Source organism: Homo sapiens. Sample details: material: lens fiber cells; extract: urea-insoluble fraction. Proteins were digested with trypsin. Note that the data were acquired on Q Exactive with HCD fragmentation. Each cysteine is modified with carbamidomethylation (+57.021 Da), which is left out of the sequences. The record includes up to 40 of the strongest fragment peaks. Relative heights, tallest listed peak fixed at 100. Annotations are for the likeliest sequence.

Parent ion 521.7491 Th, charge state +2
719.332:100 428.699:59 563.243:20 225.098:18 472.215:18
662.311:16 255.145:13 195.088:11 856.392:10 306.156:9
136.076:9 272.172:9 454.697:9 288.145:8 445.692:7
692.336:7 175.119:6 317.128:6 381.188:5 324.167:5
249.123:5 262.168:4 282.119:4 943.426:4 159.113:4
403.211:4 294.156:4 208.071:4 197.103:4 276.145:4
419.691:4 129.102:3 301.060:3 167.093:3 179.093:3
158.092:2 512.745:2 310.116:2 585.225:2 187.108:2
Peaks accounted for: y1 +R (175.12), y2 +P (272.17), y3 +M (403.21), y4 +C (563.24), y5 +V (662.31), y6 +G (719.33), y7 +H (856.39), y7(2+) (428.70), y8 +S (943.43), y8(2+) (472.22), b2 +VS (187.11), b3 +H (324.17), b4 +G (381.19), y1-NH3 (158.09), y2-NH3 (255.15), b3-H2O (306.16), a2 (159.11), parent-H2O(2+) (512.75), internal-HG-CO (167.09), internal-HG (195.09), internal-SH-CO (197.10), internal-SH (225.10), internal-SHG (282.12), internal-HGV (294.16), internal-GVC (317.13)
Possible identities: {"VSHGVCMPR": "confident, 99%"}
Monoisotopic mass: 1041.4848 Da; Precursor mass error: -1.1 ppm; Matched intensity: 82%; Cleavages seen: 8 of 8; Species: Homo sapiens; Neutral mass: 1041.484 Da